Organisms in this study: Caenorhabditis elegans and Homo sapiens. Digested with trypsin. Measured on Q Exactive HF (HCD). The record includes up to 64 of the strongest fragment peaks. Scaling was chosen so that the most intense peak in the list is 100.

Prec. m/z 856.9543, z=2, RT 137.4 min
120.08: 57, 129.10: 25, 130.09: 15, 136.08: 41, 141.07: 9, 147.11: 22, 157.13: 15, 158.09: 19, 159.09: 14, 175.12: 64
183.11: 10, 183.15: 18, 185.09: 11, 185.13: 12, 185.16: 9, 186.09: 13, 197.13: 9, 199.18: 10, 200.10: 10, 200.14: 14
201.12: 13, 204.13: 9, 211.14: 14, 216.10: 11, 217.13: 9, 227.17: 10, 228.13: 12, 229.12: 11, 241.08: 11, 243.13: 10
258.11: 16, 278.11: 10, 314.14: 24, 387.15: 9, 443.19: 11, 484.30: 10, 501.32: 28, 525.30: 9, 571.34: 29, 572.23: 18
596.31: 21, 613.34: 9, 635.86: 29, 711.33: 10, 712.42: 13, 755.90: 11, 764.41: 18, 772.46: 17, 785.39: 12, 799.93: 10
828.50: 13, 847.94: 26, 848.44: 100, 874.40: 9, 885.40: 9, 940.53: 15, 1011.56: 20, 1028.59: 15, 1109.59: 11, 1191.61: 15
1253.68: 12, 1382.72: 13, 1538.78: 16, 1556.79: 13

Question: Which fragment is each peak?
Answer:
175.12: y1
501.32: y4
828.50: y7
1028.59: y9
571.34: y10²⁺
635.86: y11²⁺
764.41: y13²⁺
799.93: y14²⁺
186.09: b2
314.14: b3
443.19: b4
572.23: b5
885.40: b8
1538.78: b14
484.30: y4-NH3
613.34: y5-NH3
712.42: y6-NH3
940.53: y8-NH3
1011.56: y9-NH3
1253.68: y11-NH3
1382.72: y12-NH3
755.90: y13-NH3²⁺
158.09: a2
847.94: precursor-H2O²⁺
848.44: precursor-NH3²⁺
157.13: internal LA-CO
185.13: internal LA
200.10: internal AQ
201.12: internal EV-CO
229.12: internal EV
243.13: internal EL
258.11: internal QE
387.15: internal QEE

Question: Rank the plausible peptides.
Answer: NAQEELAEVVEGLRR
Reliability: very high, 99%
Other contenders: nothing close

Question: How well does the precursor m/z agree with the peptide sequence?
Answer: From the calculated m/z, 856.9499, an error of +5.1 ppm follows.

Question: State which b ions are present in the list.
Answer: b2, b3, b4, b5, b8 and b14.

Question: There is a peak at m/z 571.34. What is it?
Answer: For m/z 571.34, the assignment is y10²⁺: the last 10 residues (LAEVVEGLRR), charge 2+.